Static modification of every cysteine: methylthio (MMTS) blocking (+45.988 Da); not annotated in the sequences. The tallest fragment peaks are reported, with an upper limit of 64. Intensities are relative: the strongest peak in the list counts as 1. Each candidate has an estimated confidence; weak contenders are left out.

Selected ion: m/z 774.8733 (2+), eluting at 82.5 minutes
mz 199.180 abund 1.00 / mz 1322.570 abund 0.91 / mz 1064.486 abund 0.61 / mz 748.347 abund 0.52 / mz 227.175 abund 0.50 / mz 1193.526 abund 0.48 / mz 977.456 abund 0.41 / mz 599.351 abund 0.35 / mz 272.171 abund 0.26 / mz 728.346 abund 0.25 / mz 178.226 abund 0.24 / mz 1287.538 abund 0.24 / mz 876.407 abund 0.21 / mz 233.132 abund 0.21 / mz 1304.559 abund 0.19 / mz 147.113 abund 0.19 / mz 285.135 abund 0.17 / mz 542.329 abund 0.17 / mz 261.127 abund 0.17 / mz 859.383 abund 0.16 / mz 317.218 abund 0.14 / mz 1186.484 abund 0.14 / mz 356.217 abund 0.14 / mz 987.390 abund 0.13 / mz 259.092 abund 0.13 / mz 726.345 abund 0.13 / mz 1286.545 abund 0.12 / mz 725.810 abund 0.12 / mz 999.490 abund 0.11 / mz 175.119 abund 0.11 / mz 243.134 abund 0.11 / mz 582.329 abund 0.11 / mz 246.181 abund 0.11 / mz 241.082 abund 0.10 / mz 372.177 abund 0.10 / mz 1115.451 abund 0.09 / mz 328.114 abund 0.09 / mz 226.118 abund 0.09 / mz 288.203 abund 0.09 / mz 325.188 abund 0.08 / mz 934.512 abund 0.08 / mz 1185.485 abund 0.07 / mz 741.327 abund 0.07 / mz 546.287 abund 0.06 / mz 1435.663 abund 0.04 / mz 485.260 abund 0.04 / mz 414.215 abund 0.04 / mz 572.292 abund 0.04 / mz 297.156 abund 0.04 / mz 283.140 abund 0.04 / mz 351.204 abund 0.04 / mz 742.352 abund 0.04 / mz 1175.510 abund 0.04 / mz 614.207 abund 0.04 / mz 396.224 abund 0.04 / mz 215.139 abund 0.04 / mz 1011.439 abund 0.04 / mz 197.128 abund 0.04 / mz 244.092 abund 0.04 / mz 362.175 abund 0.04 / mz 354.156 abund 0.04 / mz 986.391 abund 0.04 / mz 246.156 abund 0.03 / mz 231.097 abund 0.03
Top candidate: IIEESTQCGPQAVK, secure
Modifications: only the fixed ones | Monoisotopic mass: 1547.7324 Da | Share of listed intensity explained: 68% | Bonds covered: 12 of 13 | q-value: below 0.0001 | Taxon: Mus musculus | Measured neutral mass: 1547.732 Da
Fragment annotation:
mz 199.180 abund 1.00 a(2)+ / mz 1322.570 abund 0.91 y(12)+ / mz 1064.486 abund 0.61 y(10)+ / mz 748.347 abund 0.52 y(7)+ / mz 227.175 abund 0.50 b(2)+ / mz 1193.526 abund 0.48 y(11)+ / mz 977.456 abund 0.41 y(9)+ / mz 599.351 abund 0.35 y(6)+ / mz 272.171 abund 0.26 none / mz 728.346 abund 0.25 none / mz 178.226 abund 0.24 none / mz 1287.538 abund 0.24 none / mz 876.407 abund 0.21 y(8)+ / mz 233.132 abund 0.21 none / mz 1304.559 abund 0.19 y(12)-H2O+ / mz 147.113 abund 0.19 y(1)+ / mz 285.135 abund 0.17 none / mz 542.329 abund 0.17 y(5)+ / mz 261.127 abund 0.17 none / mz 859.383 abund 0.16 y(8)-NH3+ / mz 317.218 abund 0.14 y(3)+ / mz 1186.484 abund 0.14 none / mz 356.217 abund 0.14 b(3)+ / mz 987.390 abund 0.13 none / mz 259.092 abund 0.13 internal-EE / mz 726.345 abund 0.13 none / mz 1286.545 abund 0.12 b(12)-NH3+ / mz 725.810 abund 0.12 none / mz 999.490 abund 0.11 none / mz 175.119 abund 0.11 none / mz 243.134 abund 0.11 internal-IE / mz 582.329 abund 0.11 y(6)-NH3+ / mz 246.181 abund 0.11 y(2)+ / mz 241.082 abund 0.10 internal-EE-H2O / mz 372.177 abund 0.10 internal-IEE / mz 1115.451 abund 0.09 none / mz 328.114 abund 0.09 none / mz 226.118 abund 0.09 internal-PQ / mz 288.203 abund 0.09 none / mz 325.188 abund 0.08 none / mz 934.512 abund 0.08 none / mz 1185.485 abund 0.07 none / mz 741.327 abund 0.07 none / mz 546.287 abund 0.06 none / mz 1435.663 abund 0.04 y(13)+ / mz 485.260 abund 0.04 b(4)+ / mz 414.215 abund 0.04 none / mz 572.292 abund 0.04 b(5)+ / mz 297.156 abund 0.04 internal-PQA / mz 283.140 abund 0.04 internal-GPQ / mz 351.204 abund 0.04 none / mz 742.352 abund 0.04 none / mz 1175.510 abund 0.04 y(11)-H2O+ / mz 614.207 abund 0.04 none / mz 396.224 abund 0.04 internal-PQAV / mz 215.139 abund 0.04 internal-IE-CO / mz 1011.439 abund 0.04 none / mz 197.128 abund 0.04 none / mz 244.092 abund 0.04 none / mz 362.175 abund 0.04 none / mz 354.156 abund 0.04 none / mz 986.391 abund 0.04 none / mz 246.156 abund 0.03 none / mz 231.097 abund 0.03 internal-EE-CO

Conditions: This sample is of Mus musculus origin. Sample conditions: strain: TSGFP trophoblast stem cell line; material: trophoblast stem cells; genotype: Tbl1x-3xFlag overexpression; treatment: PD0325901; dose: 3 µM; extract: anti-FLAG co-immunoprecipitation of nuclear extract, on-bead digest; method: Orbitrap Fusion Lumos. Digestion was done with trypsin. Fragmentation was done with HCD.